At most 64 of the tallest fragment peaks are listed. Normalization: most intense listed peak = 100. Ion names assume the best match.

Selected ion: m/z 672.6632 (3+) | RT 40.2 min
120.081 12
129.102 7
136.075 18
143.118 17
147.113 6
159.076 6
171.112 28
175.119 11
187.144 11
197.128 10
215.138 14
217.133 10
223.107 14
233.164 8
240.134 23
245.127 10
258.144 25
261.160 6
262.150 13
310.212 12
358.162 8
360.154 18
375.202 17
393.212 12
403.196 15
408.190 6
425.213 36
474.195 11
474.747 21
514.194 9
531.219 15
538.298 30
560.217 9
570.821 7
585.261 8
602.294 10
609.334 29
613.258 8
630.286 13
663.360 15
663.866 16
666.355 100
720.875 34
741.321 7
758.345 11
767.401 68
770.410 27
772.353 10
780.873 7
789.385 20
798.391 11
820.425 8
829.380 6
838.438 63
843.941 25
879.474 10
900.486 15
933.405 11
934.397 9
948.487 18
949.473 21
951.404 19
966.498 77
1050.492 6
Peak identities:
y6 666.355
y9 966.498
y7 767.401
y8 838.438
y3 425.213
y4 538.298
y5 609.334
b2 171.112
b3 258.144
b3-H2O 240.134
y9-H2O^2+ 474.747
y9-NH3 949.473
y15-H2O^2+ 789.385
int PFD 360.154
imm(Y) 136.075
y9-H2O 948.487
a2 143.118
y7-H2O^2+ 375.202
b4-H2O 403.196
int PFDNG 531.219
int PFDNGV 630.286
y2 262.150
imm(F) 120.081
int PFDN 474.195
b9-H2O 933.405
y1 175.119
y15^2+ 798.391
y2-NH3 245.127
b9-NH3 934.397
y8-H2O 820.425
b10 1050.492
int AS 159.076
y3-NH3 408.190
Hits:
#1 VASYPFDNGVQATGALYSR [0.99]
Precursor error: -3.5 ppm | Backbone bonds with an ion: 12 of 18 | From protein: Carboxypeptidase M (CPM, P14384) | Location: 195-213 | Organism: Homo sapiens | Residues whose order the peaks leave open: V1-A2, P5-V10

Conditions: The sample was obtained from Homo sapiens. The method of fragmentation was HCD.